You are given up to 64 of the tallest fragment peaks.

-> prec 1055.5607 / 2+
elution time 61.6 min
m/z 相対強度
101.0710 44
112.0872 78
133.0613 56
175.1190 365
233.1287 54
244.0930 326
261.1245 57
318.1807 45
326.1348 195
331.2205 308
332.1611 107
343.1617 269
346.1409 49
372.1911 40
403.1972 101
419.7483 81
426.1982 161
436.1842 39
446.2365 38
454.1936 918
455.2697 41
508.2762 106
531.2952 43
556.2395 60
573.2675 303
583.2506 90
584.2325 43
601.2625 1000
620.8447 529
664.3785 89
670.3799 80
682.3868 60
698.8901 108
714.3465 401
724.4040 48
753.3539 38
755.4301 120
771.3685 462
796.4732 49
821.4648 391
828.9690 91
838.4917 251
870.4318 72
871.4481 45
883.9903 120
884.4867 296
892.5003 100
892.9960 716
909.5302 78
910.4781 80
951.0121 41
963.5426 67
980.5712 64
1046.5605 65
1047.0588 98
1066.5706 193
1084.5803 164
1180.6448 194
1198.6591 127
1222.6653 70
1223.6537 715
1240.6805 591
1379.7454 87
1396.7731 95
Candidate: [Gln->pyro-Glu]-QVDQFLGVPYAAPPLAERR, 99%
Mods: cyclisation to pyroglutamate on the N-terminus
Precursor mass error: +2.9 ppm
Cleavages seen: 12 of 18
Precursor neutral mass: 2109.107 Da
Annotated peaks: 101.07 -> Imm-Q, 112.09 -> Imm-R-NH3, 175.12 -> y1, 233.13 -> int PY-CO, 244.09 -> int DQ, 261.12 -> int PY, 318.18 -> int FLG, 326.13 -> b3, 331.22 -> y2, 332.16 -> int PYA, 343.16 -> int VDQ, 403.20 -> int PYAA, 426.20 -> a4, 436.18 -> b4-H2O, 454.19 -> b4, 508.28 -> int PPLAE, 531.30 -> y4, 573.27 -> a5, 583.25 -> b5-H2O, 584.23 -> b5-NH3, 601.26 -> b5, 620.84 -> y11(2+), 664.38 -> int PPLAER, 670.38 -> y12(2+), 698.89 -> y13(2+), 714.35 -> b6, 724.40 -> y6-NH3, 753.35 -> b7-H2O, 755.43 -> y14(2+), 771.37 -> b7, 821.46 -> y7-NH3, 828.97 -> y15(2+), 838.49 -> y7, 870.43 -> b8, 883.99 -> y16-H2O(2+), 884.49 -> y16-NH3(2+), 892.50 -> y8-NH3, 893.00 -> y16(2+), 909.53 -> y8, 963.54 -> y9-NH3, 980.57 -> y9, 1046.56 -> p-H2O(2+), 1047.06 -> p-H2O(2+)+i, 1222.67 -> y11-H2O, 1223.65 -> y11-NH3, 1240.68 -> y11, 1379.75 -> y13-NH3, 1396.77 -> y13

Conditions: The biological material was derived from Homo sapiens. Experimental condition: clinical group: histologically normal; time: adult; material: heart; extract: SDS-PAGE gel protein fractionation; method: gel fractionation, LTQ Orbitrap Velos; fraction: 13. Cleaved with trypsin. The spectra were recorded with HCD fragmentation.